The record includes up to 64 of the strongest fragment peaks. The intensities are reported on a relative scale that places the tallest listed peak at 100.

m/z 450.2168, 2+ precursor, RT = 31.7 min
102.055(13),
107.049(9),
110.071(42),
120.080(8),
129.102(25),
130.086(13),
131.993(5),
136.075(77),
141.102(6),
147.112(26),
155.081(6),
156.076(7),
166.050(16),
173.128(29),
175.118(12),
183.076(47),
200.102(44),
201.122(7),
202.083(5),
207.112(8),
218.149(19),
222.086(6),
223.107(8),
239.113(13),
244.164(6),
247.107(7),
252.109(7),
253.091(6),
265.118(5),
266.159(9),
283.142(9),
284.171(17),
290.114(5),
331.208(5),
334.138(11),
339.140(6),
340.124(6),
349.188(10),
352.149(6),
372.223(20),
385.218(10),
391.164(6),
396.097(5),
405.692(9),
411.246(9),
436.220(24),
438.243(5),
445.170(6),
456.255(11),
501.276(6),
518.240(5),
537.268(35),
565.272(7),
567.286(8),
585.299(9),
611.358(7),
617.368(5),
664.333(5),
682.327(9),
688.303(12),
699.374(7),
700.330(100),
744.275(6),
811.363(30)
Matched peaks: 129.102 [y1-H2O], 130.086 [y1-NH3], 136.075 [immonium Y], 147.112 [y1], 183.076 [b2-NH3], 200.102 [b2], 201.122 [y2-NH3], 218.149 [y2], 247.107 [internal YT-H2O], 265.118 [internal YT], 290.114 [internal SMA], 334.138 [internal YTS-H2O], 349.188 [y3], 352.149 [internal YTS], 391.164 [internal TSMA], 405.692 [y7-H2O²⁺], 436.220 [y4], 537.268 [y5], 700.330 [y6], 811.363 [y7-NH3]
Shortlist:
1) AQYTSMAK (almost certain, 99%)
Modified residues: none
Chemical formula: C38H62N10O13S
Mass error: -3.1 ppm
Intensity explained: 55%
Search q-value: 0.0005
Taxon: Vibrio cholerae
Residues whose order the peaks leave open: A1-Q2

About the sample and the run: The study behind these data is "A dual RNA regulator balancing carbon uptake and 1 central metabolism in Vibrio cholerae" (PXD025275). The sample derives from Vibrio cholerae O1 biovar El Tor str. N16961. Sample details: material: cell lysate immunoprecipitate; genotype: wild type with empty vector control; treatment: anti-FLAG pull-down; medium: LB; time: mid-log phase. The protein sample was treated with trypsin for digestion. Spectra from Q Exactive Plus, fragmentation method HCD.